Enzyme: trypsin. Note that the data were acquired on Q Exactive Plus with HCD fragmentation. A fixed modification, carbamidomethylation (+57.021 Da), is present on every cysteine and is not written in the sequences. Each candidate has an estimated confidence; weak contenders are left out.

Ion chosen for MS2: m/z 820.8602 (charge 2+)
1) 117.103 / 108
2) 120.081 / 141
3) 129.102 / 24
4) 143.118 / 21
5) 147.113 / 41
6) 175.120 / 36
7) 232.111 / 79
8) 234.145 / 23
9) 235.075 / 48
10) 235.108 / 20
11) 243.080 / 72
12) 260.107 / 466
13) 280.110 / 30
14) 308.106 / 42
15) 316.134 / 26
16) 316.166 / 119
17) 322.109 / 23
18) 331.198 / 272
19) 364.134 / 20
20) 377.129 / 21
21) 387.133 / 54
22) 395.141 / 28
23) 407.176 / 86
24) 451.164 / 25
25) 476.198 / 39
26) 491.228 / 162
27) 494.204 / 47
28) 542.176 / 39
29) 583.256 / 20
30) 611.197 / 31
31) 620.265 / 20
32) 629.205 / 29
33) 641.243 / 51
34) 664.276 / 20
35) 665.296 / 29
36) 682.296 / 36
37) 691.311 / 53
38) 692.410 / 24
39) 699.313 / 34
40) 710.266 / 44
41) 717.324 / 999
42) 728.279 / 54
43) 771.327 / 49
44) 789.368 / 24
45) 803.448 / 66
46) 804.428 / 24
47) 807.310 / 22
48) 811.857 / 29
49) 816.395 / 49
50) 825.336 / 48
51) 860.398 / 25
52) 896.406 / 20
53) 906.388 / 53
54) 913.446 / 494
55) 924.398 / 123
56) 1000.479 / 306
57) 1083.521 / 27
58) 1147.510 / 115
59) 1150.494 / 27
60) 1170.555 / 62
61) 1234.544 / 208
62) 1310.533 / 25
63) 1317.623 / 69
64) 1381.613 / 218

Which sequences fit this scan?
VCFSM[Oxidation]SPVPECPSK
Probability correct: 99%
Other contenders: none

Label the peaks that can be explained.
120.081 imm(F)
129.102 y1-H2O
147.113 y1
232.111 a2
234.145 y2
235.075 internal-SM[Oxidation]
235.108 internal-FS
260.107 b2
280.110 internal-CF-CO
308.106 internal-CF
322.109 internal-SM[Oxidation]S
331.198 y3
377.129 internal-CFS-H2O
387.133 internal-PEC
395.141 internal-CFS
407.176 b3
476.198 b4-H2O
491.228 y4
494.204 b4
542.176 internal-CFSM[Oxidation]
583.256 internal-PVPEC
641.243 b5
664.276 b6-CH4SO
691.311 y12^2+
699.313 y6-H2O
710.266 b6-H2O
717.324 y6
728.279 b6
771.327 y13^2+
807.310 b7-H2O
811.857 precursor-H2O^2+
816.395 y7
825.336 b7
860.398 b8-CH4SO
896.406 a8
906.388 b8-H2O
913.446 y8
924.398 b8
1000.479 y9
1083.521 y10-CH4SO
1147.510 y10
1150.494 b10
1170.555 y11-CH4SO
1234.544 y11
1310.533 b11
1317.623 y12-CH4SO
1381.613 y12